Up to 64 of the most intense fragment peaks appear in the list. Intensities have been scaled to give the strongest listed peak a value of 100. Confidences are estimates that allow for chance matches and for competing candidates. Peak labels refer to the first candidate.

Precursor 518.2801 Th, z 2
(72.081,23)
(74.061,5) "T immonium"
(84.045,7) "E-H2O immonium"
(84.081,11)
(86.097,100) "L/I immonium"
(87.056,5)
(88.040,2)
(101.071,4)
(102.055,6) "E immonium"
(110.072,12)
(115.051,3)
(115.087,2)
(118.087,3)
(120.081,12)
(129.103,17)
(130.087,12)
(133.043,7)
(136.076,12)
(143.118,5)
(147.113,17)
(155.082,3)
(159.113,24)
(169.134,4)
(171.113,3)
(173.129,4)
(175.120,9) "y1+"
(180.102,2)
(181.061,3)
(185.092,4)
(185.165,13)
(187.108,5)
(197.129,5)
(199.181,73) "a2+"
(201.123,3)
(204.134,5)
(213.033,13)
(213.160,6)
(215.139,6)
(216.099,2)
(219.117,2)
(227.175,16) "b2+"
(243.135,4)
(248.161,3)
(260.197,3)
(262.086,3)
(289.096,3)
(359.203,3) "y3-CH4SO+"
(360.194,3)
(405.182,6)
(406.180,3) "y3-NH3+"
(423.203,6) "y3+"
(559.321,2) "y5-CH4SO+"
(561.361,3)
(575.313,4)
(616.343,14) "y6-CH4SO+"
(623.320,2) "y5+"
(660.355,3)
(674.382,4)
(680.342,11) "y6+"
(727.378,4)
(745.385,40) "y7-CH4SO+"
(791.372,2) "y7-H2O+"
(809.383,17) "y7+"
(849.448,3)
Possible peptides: {"LIEGSITM[Oxidation]R": "99%"}
Modifications: oxidation on M8
Calculated mass: 1034.5430 Da
Explained intensity: 51%
Backbone bonds with an ion: 5 of 8
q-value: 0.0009
Species: Caenorhabditis elegans
Measured neutral mass: 1034.546 Da
Residues whose order the peaks leave open: S5-I6, T7-M8

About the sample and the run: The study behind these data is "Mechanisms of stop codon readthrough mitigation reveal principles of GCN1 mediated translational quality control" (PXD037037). Species listed for the study: Caenorhabditis elegans and Homo sapiens. Digest: trypsin. Setup: Q Exactive HF, HCD.